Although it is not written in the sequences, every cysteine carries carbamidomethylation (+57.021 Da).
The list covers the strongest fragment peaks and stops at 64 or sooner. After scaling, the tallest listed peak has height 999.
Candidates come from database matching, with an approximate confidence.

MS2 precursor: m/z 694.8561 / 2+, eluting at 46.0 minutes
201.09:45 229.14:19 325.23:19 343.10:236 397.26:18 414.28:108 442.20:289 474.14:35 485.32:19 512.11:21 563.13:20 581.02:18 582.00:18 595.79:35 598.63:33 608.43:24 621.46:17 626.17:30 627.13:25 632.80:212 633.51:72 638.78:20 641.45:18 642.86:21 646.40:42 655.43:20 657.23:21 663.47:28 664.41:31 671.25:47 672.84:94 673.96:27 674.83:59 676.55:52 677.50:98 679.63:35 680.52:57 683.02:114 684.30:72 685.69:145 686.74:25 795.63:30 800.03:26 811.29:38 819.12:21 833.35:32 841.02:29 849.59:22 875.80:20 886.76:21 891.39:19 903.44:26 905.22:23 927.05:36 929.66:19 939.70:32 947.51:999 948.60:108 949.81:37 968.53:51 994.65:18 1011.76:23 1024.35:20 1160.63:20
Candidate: DINVPEDGLAFAK - high
Modified residues: none; Chemical formula: C62H97N15O21; Intensity explained: 49%; Cleavages seen: 4 of 12; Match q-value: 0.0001; Organism: Trypanosoma brucei; Observed mass: 1387.698 Da
Identified fragments:
- y9, 947.51
- y11, 1160.63
- b2, 229.14
- b3, 343.10
- b4, 442.20
- b10, 1024.35
- y8-NH3, 833.35
- a4, 414.28
- p-H2O++, 685.69
- y9 isotope, 948.60

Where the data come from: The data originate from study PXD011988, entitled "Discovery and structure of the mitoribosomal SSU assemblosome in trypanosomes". The sample comes from Trypanosoma brucei brucei TREU927. Sample conditions: strain: TREU927; material: affinity-purified mitoribosomal small subunit assembly intermediate. Proteins were digested with trypsin. Recorded on LTQ Orbitrap Elite. Expect fragment mass errors of up to 0.5 m/z.